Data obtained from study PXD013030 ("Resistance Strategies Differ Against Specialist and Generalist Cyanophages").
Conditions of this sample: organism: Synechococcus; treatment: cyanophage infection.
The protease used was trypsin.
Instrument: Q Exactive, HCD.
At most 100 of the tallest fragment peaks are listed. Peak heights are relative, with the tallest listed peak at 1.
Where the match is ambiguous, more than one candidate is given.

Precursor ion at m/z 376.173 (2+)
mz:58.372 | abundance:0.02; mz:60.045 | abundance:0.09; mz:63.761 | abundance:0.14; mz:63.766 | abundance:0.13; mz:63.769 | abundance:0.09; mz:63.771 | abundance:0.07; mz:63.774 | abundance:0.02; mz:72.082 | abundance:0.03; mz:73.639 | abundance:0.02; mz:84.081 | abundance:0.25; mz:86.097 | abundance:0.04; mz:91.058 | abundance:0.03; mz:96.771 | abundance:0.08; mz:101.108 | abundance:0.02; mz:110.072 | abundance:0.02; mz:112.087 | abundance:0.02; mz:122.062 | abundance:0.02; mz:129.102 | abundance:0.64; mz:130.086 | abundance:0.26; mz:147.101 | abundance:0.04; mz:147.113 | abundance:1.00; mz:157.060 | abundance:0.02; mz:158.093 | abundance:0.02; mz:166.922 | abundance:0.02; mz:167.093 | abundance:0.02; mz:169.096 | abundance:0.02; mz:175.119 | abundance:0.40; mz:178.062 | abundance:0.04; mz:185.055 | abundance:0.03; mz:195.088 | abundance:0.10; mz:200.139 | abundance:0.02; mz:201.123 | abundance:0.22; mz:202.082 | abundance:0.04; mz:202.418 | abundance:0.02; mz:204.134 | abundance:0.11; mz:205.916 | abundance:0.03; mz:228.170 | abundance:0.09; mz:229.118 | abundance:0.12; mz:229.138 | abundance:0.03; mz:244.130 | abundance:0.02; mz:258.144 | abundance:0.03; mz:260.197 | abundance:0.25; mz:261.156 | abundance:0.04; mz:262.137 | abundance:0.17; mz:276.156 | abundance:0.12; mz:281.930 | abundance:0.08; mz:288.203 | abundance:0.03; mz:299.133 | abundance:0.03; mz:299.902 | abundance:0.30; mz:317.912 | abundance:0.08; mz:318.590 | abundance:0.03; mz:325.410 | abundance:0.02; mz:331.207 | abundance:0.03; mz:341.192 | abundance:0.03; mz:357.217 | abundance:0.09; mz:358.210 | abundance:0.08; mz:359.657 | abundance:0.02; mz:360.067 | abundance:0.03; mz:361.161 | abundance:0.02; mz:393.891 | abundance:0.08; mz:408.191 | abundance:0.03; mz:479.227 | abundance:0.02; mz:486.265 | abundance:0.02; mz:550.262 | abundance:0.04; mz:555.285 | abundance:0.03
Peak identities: 147.113 = y1+ | 261.156 = y2+ | 408.191 = y3+ | 479.227 = y4+ | 550.262 = y5+ | 202.082 = b2+ | 129.102 = y1-H2O+ | 130.086 = y1-NH3+ | 244.130 = y2-NH3+ | 486.265 = y5-CH4SO+ | 185.055 = b2-NH3+ | 60.045 = a1+ | 84.081 = immonium K-NH3 | 101.108 = immonium K
Ranked matches:
1. SNAAM[+15.9949]NK: secure, 98%
Molecular formula: C28H50N10O12S
Intensity explained: 41%
Backbone bonds with an ion: 5 of 6
Order not shown by the fragments: S1-N2